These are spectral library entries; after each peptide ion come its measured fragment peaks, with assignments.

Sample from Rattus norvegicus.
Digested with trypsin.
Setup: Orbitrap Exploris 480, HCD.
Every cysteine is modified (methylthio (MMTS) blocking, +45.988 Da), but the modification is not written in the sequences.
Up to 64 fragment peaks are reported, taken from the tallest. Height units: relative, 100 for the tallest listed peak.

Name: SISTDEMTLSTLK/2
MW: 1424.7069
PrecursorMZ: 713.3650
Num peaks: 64
110.0714 2
116.0709 2
120.0810 1
128.1069 2
129.1020 2 y1-H2O
130.0862 2 y1-NH3
136.0759 2
143.0817 2
145.0967 2
147.1130 4 y1
161.0920 4 internal ST-CO
171.0762 3 internal ST-H2O
173.0919 3
173.1283 100 a2
175.1194 1
189.0871 6 internal ST
201.1234 30 b2
204.1336 1
217.0812 1 internal TD
233.1279 1
244.1287 3
245.0761 2 internal DE
260.1972 2 y2
263.1384 2
270.1447 3 b3-H2O
286.1037 3 internal STD-H2O
288.1551 6 b3
304.1135 2 internal STD
315.1660 2
353.1791 1
361.2452 3 y3
371.1904 2 b4-H2O
415.1433 1
433.1566 3 internal STDE
441.1961 1
448.2760 9 y4
486.2218 1 b5-H2O
561.3627 6 y5
571.7565 2
572.2505 2
595.2952 4
604.3031 3 y11-H2O++
627.3834 2
631.3167 4
662.4109 11 y6
704.3570 2 parent-H2O++
760.3234 2
793.4495 11 y7
847.3498 1 b8-H2O
904.4875 2 y8-H2O
922.4903 11 y8
930.3845 2
947.4565 1
1010.4565 2
1011.4484 3
1020.5106 2
1037.5203 20 y9
1120.5508 2 y10-H2O
1138.5641 14 y10
1164.5637 2
1181.5732 2
1189.5745 4
1207.5990 4 y11-H2O
1225.5984 55 y11
P(correct): 0.99

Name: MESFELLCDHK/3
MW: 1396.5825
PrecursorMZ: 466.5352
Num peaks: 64
110.0713 67 imm. H
120.0808 100 imm. F
129.1024 24 y1-H2O
130.0866 12 y1-NH3
136.0762 10
141.1028 14
147.1131 25 y1
155.0820 13
156.0767 9
175.1190 12
188.0732 22
199.1805 78 internal LL-CO
207.1127 67 internal SF-CO
227.1763 16 internal LL
233.0948 44 a2
235.1085 37 internal SF
253.0938 9 internal DH
261.0910 32 b2
266.1612 20 y2-H2O
277.1195 23 internal FE
284.1713 68 y2
288.2038 10
290.1664 22
311.6753 15
320.6797 19
330.1127 10 b3-H2O
332.1252 11
346.1436 13
364.1498 31 internal ESF
402.0911 16 internal CDH
443.2038 9 y7-H2O++
444.2508 12
445.2090 10
448.7510 33
449.0040 34
453.7583 16
475.1824 12
493.1970 9 internal ESFE
501.2629 12
503.2941 29
530.1892 15 y4-H2O
548.1951 79 y4
558.2888 10
565.6482 31
569.2596 15 y9++
579.3302 12
598.0044 14
624.2382 16 b5
624.7759 10 y10-H2O++
640.3542 36
643.2748 11 y5-H2O
661.2786 73 y5
686.3923 21
692.4123 11
704.3990 48
764.3277 14
774.3645 37 y6
809.4522 13
817.4818 22
877.4095 16
885.4025 13 y7-H2O
903.4033 30 y7
906.5139 18
1053.5757 12
P(correct): 0.99

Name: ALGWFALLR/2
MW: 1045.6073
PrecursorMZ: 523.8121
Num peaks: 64
110.0711 2
120.0809 20 imm. F
122.0095 3
129.1028 6
130.0866 2
132.0813 4
136.0757 7
146.0642 3
147.1131 3
157.1334 72 a2
159.0756 3
159.0914 23 imm. W
166.0848 2
171.1131 3 internal LG
175.1189 15 y1
185.1284 25 b2
185.1635 3
187.0876 3
197.1293 2
199.1807 3
201.1236 3
213.1587 2
215.1391 2
216.1132 12 internal GW-CO
219.1490 2
233.1661 2
242.1498 8 b3
244.1081 14 internal GW
244.1653 2
271.0069 2
271.1768 2 y2-NH3
288.2037 5 y2
317.1914 2
332.1990 2 internal FAL
391.1776 2 internal GWF
394.7276 4 y6-NH3++
400.2326 7 a4
401.2849 6 y3
403.2383 2 y6++
404.2266 9
428.2275 2 b4
462.2158 3 internal GWFA
472.2411 2
472.3237 24 y4
493.2876 4
516.3165 2
517.3102 7
538.2269 2
547.3057 2 a5
575.2982 3 b5
579.3209 3
619.3925 66 y5
630.3925 5
650.3594 2
686.3825 2
721.4146 2
734.2971 2
747.4046 3
749.4172 2
780.3724 2
805.4703 14 y6
806.4608 9
862.4929 100 y7
910.3663 2
P(correct): 0.99